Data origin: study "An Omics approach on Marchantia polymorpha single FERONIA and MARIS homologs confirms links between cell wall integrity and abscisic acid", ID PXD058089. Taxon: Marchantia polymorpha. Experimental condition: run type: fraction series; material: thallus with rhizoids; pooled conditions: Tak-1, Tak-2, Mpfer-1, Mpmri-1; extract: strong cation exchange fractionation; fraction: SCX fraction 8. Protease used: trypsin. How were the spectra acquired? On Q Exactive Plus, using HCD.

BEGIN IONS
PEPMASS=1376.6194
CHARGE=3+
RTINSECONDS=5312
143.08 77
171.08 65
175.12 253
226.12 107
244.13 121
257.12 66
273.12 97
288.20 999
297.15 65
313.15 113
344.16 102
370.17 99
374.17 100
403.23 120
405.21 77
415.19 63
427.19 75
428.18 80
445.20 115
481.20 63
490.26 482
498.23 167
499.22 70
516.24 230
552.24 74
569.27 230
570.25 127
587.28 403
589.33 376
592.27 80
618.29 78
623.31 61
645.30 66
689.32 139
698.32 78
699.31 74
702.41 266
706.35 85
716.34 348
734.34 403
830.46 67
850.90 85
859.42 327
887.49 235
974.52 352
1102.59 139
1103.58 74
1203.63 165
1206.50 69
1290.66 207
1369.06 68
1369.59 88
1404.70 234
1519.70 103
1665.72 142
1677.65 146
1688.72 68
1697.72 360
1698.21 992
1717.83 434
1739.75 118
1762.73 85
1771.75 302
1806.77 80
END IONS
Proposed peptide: AATSGQAFPQAVFDHWEM[Oxidation]MSSDPTDNSTQSGQIVSDIR, probability 0.55; AATSGQAFPQAVFDHWEMM[Oxidation]SSDPTDNSTQSGQIVSDIR, probability 0.45
The fragments leave the site open.
Neutral mass: 4126.836 Da
Ion assignments for the first candidate:
b2	143.08
y1	175.12
b3-18	226.12
b3	244.13
internal-GQA	257.12
internal-SGQ	273.12
y2	288.20
internal-PQA	297.15
b4-18	313.15
internal-SGQA	344.16
b5-18	370.17
internal-TSGQ	374.17
y3	403.23
y4	490.26
b6-18	498.23
b6-17	499.22
b6	516.24
b7-18	569.27
b7-17	570.25
b7	587.28
y5	589.33
y6	702.41
a8	706.35
b8-18	716.34
b8	734.34
y7	830.46
y16-17^2	850.90
y16^2	859.42
y8	887.49
y9	974.52
y10	1102.59
y11	1203.63
y12	1290.66
y13	1404.70
y16	1717.83